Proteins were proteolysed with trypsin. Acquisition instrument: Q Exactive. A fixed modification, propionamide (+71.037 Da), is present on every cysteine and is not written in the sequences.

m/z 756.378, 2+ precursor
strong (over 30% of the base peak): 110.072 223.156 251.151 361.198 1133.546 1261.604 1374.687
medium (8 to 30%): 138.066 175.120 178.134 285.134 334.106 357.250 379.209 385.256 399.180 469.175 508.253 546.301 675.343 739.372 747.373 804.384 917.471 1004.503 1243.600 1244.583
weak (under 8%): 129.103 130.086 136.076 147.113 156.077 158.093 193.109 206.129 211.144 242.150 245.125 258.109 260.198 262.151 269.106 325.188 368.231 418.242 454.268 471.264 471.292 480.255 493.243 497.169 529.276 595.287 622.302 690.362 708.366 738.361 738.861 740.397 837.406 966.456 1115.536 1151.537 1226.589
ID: HLQESLEEQGVSR
Probability correct: 0.99
Chemical formula: C62H102N20O24; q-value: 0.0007; Cleavage: one end was not made by the enzyme
Identified fragments: 175.120 [y1]; 262.151 [y2]; 418.242 [y4]; 546.301 [y5]; 675.343 [y6]; 804.384 [y7]; 917.471 [y8]; 1004.503 [y9]; 1133.546 [y10]; 1261.604 [y11]; 1374.687 [y12]; 251.151 [b2]; 379.209 [b3]; 508.253 [b4]; 595.287 [b5]; 708.366 [b6]; 837.406 [b7]; 966.456 [b8]; 1151.537 [b10]; 158.093 [y1-NH3]; 245.125 [y2-NH3]; 529.276 [y5-NH3]; 1115.536 [y10-H2O]; 1243.600 [y11-H2O]; 1244.583 [y11-NH3]; 622.302 [y11-H2O++]; 361.198 [b3-H2O]; 690.362 [b6-H2O]; 223.156 [a2]; 480.255 [a4]; 747.373 [precursor-H2O++]; 242.150 [internal LQ]; 258.109 [internal QE]; 110.072 [imm(H)]